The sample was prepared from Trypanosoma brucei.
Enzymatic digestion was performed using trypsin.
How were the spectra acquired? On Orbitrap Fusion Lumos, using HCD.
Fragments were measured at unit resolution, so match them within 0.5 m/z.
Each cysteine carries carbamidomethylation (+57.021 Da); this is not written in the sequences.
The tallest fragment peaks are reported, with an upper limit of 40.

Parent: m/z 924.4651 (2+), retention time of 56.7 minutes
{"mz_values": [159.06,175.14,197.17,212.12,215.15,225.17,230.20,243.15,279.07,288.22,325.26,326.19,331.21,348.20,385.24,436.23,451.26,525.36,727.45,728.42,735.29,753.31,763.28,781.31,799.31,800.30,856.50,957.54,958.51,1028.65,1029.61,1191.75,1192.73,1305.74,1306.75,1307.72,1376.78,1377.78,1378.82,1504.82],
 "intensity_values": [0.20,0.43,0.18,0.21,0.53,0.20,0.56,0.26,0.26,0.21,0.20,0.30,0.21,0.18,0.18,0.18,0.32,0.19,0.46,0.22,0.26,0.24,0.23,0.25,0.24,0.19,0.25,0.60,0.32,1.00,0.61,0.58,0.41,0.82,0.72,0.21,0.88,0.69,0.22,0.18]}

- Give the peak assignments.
  175.14: y1 | 215.15: a2 | 225.17: b2-18 | 243.15: b2 | 288.22: y2 | 326.19: b3-18 | 451.26: y3 | 525.36: b5-18 | 727.45: y5 | 728.42: y5 13C | 753.31: y12^2+ | 856.50: y6 | 957.54: y7 | 958.51: y7 13C | 1028.65: y8 | 1029.61: y8 13C | 1191.75: y9 | 1192.73: y9 13C | 1305.74: y10 | 1306.75: y10 13C | 1376.78: y11 | 1377.78: y11 13C | 1504.82: y12

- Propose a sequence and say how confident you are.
  ELTQANYATEYLYLR - 99%